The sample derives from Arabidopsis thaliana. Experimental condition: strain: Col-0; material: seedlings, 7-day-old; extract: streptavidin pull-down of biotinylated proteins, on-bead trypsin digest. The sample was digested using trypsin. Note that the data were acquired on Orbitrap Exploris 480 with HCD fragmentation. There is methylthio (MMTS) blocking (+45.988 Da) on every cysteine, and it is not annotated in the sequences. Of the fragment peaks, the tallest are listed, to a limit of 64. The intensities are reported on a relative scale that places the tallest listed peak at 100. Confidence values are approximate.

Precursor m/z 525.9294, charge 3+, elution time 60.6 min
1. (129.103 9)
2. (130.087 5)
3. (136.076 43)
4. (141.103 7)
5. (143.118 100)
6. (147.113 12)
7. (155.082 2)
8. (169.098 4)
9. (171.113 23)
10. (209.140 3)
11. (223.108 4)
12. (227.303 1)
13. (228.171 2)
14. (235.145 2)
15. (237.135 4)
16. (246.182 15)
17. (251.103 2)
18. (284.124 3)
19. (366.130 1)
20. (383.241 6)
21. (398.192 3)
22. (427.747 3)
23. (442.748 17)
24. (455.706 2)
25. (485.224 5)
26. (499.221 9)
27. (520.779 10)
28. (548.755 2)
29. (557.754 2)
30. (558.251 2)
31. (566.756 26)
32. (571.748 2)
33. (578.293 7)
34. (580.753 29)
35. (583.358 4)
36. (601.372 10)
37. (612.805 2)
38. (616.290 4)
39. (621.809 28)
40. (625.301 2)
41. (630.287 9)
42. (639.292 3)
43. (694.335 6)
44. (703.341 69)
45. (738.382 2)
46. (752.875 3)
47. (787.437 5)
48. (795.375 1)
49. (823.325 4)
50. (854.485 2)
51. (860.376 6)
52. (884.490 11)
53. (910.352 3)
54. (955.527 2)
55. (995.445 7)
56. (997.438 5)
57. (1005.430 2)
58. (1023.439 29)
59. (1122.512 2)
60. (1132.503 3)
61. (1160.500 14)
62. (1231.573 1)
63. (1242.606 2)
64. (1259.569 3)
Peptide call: AVYSDADRDSLHVK
Chance of being right: 99%
Modifications: none
Calculated monoisotopic mass: 1574.7689 Da
Matched intensity: 60%
Cleavages seen: 10 of 13
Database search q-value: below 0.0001
Termini: one end was not made by the enzyme
Order taken from the database: A6-D7, R8-D9, S10-L11
Peak annotations:
y1	147.113
y2	246.182
y3	383.241
y5	583.358
y7	854.485
y7++	427.747
y9++	520.779
y10++	578.293
y11	1242.606
y11++	621.809
y12++	703.341
y13++	752.875
b2	171.113
y1-H2O	129.103
y1-NH3	130.087
y2-H2O	228.171
y11-H2O++	612.805
y12-H2O++	694.335
a2	143.118
int(HV-CO)	209.140
int(YS-CO)	223.108
int(HV)	237.135
int(YS)	251.103
int(YSD)	366.130
imm Y	136.076